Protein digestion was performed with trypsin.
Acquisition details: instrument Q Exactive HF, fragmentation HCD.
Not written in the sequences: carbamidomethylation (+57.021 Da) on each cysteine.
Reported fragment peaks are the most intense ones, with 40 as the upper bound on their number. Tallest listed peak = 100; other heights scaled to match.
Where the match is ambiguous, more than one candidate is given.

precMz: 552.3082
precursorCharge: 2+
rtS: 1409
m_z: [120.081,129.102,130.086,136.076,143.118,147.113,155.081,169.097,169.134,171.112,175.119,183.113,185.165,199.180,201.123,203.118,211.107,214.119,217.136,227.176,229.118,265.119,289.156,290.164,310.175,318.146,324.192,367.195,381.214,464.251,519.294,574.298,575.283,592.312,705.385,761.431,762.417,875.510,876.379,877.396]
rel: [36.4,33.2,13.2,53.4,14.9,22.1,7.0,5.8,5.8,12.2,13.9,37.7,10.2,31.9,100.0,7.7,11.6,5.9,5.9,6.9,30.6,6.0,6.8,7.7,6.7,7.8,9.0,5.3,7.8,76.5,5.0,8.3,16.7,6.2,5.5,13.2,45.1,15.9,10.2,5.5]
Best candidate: EVIGIQPGYK
Posterior probability: 99%
Modified residues: none
Monoisotopic mass: 1102.6023 Da
Mass error: -0.4 ppm
Share of listed intensity explained: 68%
Neutral mass: 1102.602 Da
Interpreted peaks: 129.102 y1-H2O, 130.086 y1-NH3, 136.076 Imm-Y, 143.118 int(IG-CO), 147.113 y1, 155.081 int(PG), 171.112 int(IG), 201.123 a2, 211.107 b2-H2O, 229.118 b2, 310.175 y2, 318.146 int(PGY), 324.192 b3-H2O, 367.195 y3, 381.214 b4-H2O, 464.251 y4, 575.283 y5-NH3, 592.312 y5, 705.385 y6, 762.417 y7, 875.510 y8